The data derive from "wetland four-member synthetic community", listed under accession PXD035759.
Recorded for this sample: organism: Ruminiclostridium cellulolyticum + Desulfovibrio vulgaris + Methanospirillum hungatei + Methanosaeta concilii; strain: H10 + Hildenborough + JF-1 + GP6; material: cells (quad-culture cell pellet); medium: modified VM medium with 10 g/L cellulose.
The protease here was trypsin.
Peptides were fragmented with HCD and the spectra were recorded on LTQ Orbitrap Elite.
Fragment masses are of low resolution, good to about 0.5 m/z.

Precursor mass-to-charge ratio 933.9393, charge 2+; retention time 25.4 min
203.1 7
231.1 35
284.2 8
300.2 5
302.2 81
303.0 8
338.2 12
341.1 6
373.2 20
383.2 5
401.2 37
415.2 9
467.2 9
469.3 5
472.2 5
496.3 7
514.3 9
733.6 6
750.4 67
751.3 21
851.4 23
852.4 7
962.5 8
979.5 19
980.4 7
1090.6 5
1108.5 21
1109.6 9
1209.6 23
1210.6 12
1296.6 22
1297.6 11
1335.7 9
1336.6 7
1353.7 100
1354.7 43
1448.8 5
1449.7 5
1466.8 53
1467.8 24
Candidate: TEAVLGSTEQTPGEEYR 99%
Mods: none; Elemental formula: C78H123N21O32; Calculated monoisotopic mass: 1865.8643 Da; Mass error: -0.1 ppm; Taxon: Ruminiclostridium cellulolyticum; Observed mass: 1865.864 Da; Residues the ladder does not order: T1-E2, P12-E14, Y16-R17
Fragment assignments:
  203.1 a2
  231.1 b2
  284.2 b3-H2O
  302.2 b3
  338.2 y2
  373.2 a4
  383.2 b4-H2O
  401.2 b4
  467.2 y3
  496.3 b5-H2O
  514.3 b5
  750.4 y6
  751.3 y6 13C
  851.4 y7
  852.4 y7 13C
  962.5 y8-NH3
  979.5 y8
  980.4 y8 13C
  1090.6 y9-H2O
  1108.5 y9
  1109.6 y9 13C
  1209.6 y10
  1210.6 y10 13C
  1296.6 y11
  1297.6 y11 13C
  1335.7 y12-H2O
  1353.7 y12
  1354.7 y12 13C
  1448.8 y13-H2O
  1449.7 y13-NH3
  1466.8 y13
  1467.8 y13 13C